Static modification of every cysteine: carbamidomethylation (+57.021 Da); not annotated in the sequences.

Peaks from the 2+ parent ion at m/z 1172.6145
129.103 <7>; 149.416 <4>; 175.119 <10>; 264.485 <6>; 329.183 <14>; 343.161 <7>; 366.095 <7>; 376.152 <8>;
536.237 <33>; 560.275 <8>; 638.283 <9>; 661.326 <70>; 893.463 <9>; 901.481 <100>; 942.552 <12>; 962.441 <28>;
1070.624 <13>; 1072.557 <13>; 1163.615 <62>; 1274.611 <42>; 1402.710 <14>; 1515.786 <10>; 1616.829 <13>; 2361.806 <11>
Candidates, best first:
1. SIQVDGKTIKAQIWDTAGQER, 0.99
Modifications: none
Cleavages seen: 11 of 20
Identified fragments:
y1: 175.119
b3: 329.183
int. QVD: 343.161
y5: 560.275
y6: 661.326
y16++: 901.481
y8: 962.441
b10: 1070.624
y19++: 1072.557
precursor-H2O++: 1163.615
y11: 1274.611
y12: 1402.710
y13: 1515.786
y14: 1616.829

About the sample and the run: Derived from Homo sapiens. Proteolytic enzyme: trypsin. Peptide fragmentation: HCD.